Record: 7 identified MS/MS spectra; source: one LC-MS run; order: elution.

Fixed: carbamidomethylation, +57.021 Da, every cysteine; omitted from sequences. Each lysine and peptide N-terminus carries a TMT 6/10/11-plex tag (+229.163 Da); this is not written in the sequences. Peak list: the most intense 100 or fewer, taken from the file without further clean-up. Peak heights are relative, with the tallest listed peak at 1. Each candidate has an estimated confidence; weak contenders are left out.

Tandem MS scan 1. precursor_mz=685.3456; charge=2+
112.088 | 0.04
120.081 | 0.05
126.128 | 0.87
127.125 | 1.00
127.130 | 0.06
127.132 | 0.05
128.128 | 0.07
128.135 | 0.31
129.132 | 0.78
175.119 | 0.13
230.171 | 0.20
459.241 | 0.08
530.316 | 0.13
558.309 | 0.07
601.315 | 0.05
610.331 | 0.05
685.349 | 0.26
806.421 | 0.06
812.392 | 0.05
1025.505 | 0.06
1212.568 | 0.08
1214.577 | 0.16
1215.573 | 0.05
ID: DNVFTASSGSR - 99%
Peaks accounted for: y1 +R 175.119 | y8 812.392 | y10 +NV 1025.505 | b2 +DN 459.241 | b3 +V 558.309 | b5 +FT 806.421 | a3 530.316 | precursor(2+) 685.349 | immonium R-NH3 112.088 | immonium F 120.081 | whole tag 230.171 | tag reporter 126.128 | tag reporter 127.125 | tag reporter 127.130 | tag reporter 127.132 | tag reporter 128.128 | tag reporter 128.135 | tag reporter 129.132

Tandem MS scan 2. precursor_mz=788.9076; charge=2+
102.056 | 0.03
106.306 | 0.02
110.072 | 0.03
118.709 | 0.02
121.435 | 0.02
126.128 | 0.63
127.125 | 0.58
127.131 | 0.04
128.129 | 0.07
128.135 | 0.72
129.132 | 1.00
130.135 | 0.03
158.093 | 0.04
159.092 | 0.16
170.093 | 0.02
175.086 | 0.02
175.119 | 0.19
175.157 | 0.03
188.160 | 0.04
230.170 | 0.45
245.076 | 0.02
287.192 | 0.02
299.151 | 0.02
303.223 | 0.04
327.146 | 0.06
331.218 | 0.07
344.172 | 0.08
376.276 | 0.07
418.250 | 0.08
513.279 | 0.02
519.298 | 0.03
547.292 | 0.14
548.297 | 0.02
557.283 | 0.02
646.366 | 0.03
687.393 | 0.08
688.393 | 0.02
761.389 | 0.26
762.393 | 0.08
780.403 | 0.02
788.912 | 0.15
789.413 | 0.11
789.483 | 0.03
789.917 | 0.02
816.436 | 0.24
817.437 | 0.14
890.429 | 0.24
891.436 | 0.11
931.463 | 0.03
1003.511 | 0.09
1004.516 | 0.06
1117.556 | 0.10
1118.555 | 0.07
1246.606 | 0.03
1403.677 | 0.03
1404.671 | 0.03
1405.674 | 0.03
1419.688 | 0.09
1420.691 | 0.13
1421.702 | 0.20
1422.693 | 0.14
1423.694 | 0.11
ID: TSEVDELNVWR - 99%
Peaks accounted for: y1 +R 175.119 | y5 687.393 | y6 +E 816.436 | y7 +D 931.463 | y10 +SEV 1246.606 | b1 +T 331.218 | b2 +S 418.250 | b3 +E 547.292 | b4 +V 646.366 | b5 +D 761.389 | b6 +E 890.429 | b7 +L 1003.511 | b8 +N 1117.556 | y1-NH3 158.093 | y2-NH3 344.172 | y4-NH3 557.283 | a1 303.223 | a3 519.298 | precursor-NH3(2+) 780.403 | precursor(2+) 788.912 | DE internal 245.076 | LNVW internal 513.279 | immonium E 102.056 | immonium W 159.092 | whole tag 230.170 | tag reporter 126.128 | tag reporter 127.125 | tag reporter 127.131 | tag reporter 128.129 | tag reporter 128.135 | tag reporter 129.132 | tag reporter 130.135 | b3 13C 548.297 | y5 13C 688.393 | b5 13C 762.393 | precursor(2+) 13C 789.413 | precursor(2+) 13C2 789.917 | y6 13C 817.437 | b6 13C 891.436 | b7 13C 1004.516 | b8 13C 1118.555

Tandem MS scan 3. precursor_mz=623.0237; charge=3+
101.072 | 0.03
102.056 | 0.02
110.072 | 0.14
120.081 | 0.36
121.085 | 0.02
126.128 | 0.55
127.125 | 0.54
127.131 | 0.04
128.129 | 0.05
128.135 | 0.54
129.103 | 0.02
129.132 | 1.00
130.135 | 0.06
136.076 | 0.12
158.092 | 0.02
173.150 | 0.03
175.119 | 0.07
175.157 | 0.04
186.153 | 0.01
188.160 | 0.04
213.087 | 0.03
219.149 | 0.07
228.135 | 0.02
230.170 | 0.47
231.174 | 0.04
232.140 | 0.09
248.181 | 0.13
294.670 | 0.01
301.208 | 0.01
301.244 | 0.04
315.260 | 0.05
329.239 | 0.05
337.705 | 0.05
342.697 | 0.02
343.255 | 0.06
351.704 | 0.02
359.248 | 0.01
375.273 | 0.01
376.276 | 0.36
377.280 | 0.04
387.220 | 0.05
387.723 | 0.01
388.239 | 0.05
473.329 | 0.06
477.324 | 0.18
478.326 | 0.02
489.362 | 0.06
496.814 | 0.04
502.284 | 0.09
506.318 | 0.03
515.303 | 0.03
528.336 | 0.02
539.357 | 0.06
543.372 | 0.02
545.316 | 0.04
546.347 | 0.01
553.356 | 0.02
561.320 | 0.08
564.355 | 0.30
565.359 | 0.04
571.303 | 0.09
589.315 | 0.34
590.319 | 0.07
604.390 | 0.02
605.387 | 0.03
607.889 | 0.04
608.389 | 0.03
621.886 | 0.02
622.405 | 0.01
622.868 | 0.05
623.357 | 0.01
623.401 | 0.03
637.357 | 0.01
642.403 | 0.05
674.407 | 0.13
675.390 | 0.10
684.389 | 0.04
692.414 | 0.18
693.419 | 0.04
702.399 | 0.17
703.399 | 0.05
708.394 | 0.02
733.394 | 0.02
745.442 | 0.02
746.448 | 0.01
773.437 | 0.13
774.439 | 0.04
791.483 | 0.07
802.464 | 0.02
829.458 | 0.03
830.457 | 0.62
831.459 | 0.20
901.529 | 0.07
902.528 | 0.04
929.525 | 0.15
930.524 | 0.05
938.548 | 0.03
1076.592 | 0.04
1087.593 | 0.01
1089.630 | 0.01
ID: GTNSIAGVFVQSTK - 99%
Peaks accounted for: y1 +K 376.276 | y2 +T 477.324 | y3 +S 564.355 | y4 +Q 692.414 | y5 +V 791.483 | y6 +F 938.548 | b2 +GT 388.239 | b3 +N 502.284 | b4 +S 589.315 | b5 +I 702.399 | b6 +A 773.437 | b7 +G 830.457 | b8 +V 929.525 | b9 +F 1076.592 | y1-NH3 359.248 | y3-H2O 546.347 | y4-H2O 674.407 | y4-NH3 675.390 | y4-H2O(2+) 337.705 | b4-H2O 571.303 | b5-H2O 684.389 | a4 561.320 | a6 745.442 | a7 802.464 | a8 901.529 | VQ internal 228.135 | immonium Q 101.072 | immonium F 120.081 | whole tag 230.170 | tag reporter 126.128 | tag reporter 127.125 | tag reporter 127.131 | tag reporter 128.129 | tag reporter 128.135 | tag reporter 129.132 | tag reporter 130.135 | immonium F 13C 121.085 | whole tag 13C 231.174 | y1 13C 377.280 | y2 13C 478.326 | y3 13C 565.359 | b4 13C 590.319 | y4 13C 693.419 | b5 13C 703.399 | a6 13C 746.448 | b6 13C 774.439 | b7 13C 831.459 | a8 13C 902.528 | b8 13C 930.524

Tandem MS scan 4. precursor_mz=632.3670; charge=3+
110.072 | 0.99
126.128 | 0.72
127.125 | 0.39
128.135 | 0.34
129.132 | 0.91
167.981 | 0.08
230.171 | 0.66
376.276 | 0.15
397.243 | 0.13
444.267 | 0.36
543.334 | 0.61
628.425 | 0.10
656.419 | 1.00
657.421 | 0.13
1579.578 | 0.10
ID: VDVIHLQEQLDK - 90%
Peaks accounted for: y1 +K 376.276 | b2 +VD 444.267 | b3 +V 543.334 | b4 +I 656.419 | b5(2+) +H 397.243 | a4 628.425 | immonium H 110.072 | whole tag 230.171 | tag reporter 126.128 | tag reporter 127.125 | tag reporter 128.135 | tag reporter 129.132 | b4 13C 657.421

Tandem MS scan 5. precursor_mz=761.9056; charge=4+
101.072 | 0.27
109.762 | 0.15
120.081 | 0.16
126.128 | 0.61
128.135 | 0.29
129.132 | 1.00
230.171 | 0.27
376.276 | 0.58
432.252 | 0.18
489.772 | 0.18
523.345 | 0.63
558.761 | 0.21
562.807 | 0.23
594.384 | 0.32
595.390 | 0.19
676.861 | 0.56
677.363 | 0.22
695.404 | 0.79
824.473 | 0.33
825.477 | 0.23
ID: LHGGTPANFLDVGGGATAQQVTEAFK - 90%
Peaks accounted for: y1 +K 376.276 | y2 +F 523.345 | y3 +A 594.384 | y5 +TE 824.473 | b5 695.404 | b7(2+) +PA 432.252 | b9(2+) +NF 562.807 | b11(2+) +LD 676.861 | immonium Q 101.072 | immonium F 120.081 | whole tag 230.171 | tag reporter 126.128 | tag reporter 128.135 | tag reporter 129.132 | y3 13C 595.390 | b11(2+) 13C 677.363 | y5 13C 825.477

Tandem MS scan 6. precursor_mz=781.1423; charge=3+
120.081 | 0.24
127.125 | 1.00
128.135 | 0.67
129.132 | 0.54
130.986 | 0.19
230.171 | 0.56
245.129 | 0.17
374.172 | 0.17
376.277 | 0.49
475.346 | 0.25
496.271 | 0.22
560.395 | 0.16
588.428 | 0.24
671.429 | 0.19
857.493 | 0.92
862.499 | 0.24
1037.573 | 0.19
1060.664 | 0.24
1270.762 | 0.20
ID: LLNTADPTLIPFEVLVK - 90%
Peaks accounted for: y1 +K 376.277 | y2 +V 475.346 | y3 +L 588.428 | y7 1060.664 | b4 671.429 | b6 +AD 857.493 | b8-H2O 1037.573 | PF internal 245.129 | PFE internal 374.172 | immonium F 120.081 | whole tag 230.171 | tag reporter 127.125 | tag reporter 128.135 | tag reporter 129.132

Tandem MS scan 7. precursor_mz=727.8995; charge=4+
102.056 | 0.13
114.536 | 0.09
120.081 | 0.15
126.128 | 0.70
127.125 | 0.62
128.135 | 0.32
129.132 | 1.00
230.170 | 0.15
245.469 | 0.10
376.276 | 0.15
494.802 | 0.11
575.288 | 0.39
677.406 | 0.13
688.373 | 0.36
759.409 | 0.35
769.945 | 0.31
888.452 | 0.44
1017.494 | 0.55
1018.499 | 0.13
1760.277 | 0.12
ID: DTELAEELLQWFLDENKK - 90%
Peaks accounted for: y1 +K 376.276 | b3 +DTE 575.288 | b4 +L 688.373 | b5 +A 759.409 | b6 +E 888.452 | b7 +E 1017.494 | immonium E 102.056 | immonium F 120.081 | whole tag 230.170 | tag reporter 126.128 | tag reporter 127.125 | tag reporter 128.135 | tag reporter 129.132 | b7 13C 1018.499

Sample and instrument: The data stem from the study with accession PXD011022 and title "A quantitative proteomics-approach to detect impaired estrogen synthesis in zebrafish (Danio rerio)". Material from Danio rerio was analysed. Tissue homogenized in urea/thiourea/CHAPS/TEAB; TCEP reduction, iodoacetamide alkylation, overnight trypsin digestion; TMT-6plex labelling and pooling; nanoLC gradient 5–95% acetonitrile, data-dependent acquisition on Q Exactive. The sample: material: testis; time: 21 days exposure. Digested with trypsin. The peptides were measured on Q Exactive.